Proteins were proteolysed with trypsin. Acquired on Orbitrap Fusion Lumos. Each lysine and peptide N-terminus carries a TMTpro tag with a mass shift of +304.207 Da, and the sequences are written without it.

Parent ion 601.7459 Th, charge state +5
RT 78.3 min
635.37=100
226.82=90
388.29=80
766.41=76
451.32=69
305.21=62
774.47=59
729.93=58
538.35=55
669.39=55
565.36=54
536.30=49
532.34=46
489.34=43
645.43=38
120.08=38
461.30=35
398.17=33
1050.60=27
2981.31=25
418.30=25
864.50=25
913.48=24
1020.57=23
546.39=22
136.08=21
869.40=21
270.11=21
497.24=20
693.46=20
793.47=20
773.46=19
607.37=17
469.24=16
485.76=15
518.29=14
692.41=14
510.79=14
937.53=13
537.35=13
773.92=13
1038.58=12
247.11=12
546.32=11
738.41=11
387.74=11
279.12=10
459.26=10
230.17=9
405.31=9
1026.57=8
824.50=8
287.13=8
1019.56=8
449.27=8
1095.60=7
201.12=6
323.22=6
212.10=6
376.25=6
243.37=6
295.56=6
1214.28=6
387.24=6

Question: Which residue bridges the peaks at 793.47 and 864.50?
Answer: The separation is 71.03, consistent with alanine (A) at residue mass 71.04.

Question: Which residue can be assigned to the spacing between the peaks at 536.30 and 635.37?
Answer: The match is valine (V): gap 99.07, residue mass 99.07.

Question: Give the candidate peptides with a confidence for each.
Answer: GSSVMFLKPGDQVSVADLNK
Est. probability: 99%

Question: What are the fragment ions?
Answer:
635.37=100 b4
226.82=90 ?
388.29=80 ?
766.41=76 b5
451.32=69 y1
305.21=62 cleaved tag
774.47=59 ?
729.93=58 b8^2
538.35=55 ?
669.39=55 ?
565.36=54 y2
536.30=49 b3
532.34=46 ?
489.34=43 ?
645.43=38 ?
120.08=38 Imm-F
461.30=35 ?
398.17=33 int PGDQ
1050.60=27 y7
2981.31=25 ?
418.30=25 ?
864.50=25 y5
913.48=24 b6
1020.57=23 ?
546.39=22 ?
136.08=21 ?
869.40=21 ?
270.11=21 int PGD
497.24=20 int PGDQV
693.46=20 int FLK
793.47=20 y4
773.46=19 ?
607.37=17 a4
469.24=16 ?
485.76=15 ?
518.29=14 b3-18
692.41=14 ?
510.79=14 ?
937.53=13 ?
537.35=13 ?
773.92=13 y12^2
1038.58=12 ?
247.11=12 ?
546.32=11 ?
738.41=11 a5
387.74=11 ?
279.12=10 ?
459.26=10 ?
230.17=9 ?
405.31=9 ?
1026.57=8 b7
824.50=8 int MFLK
287.13=8 ?
1019.56=8 ?
449.27=8 b2
1095.60=7 ?
201.12=6 ?
323.22=6 ?
212.10=6 ?
376.25=6 ?
243.37=6 ?
295.56=6 ?
1214.28=6 ?
387.24=6 ?
Probable co-eluting peptide: LNLEYTVMSK (3+), giving 532.34 [b2]; 538.35 [y2]; 645.43 [b3]; 669.39 [y3]; 937.53 [b5]; 1038.58 [b6]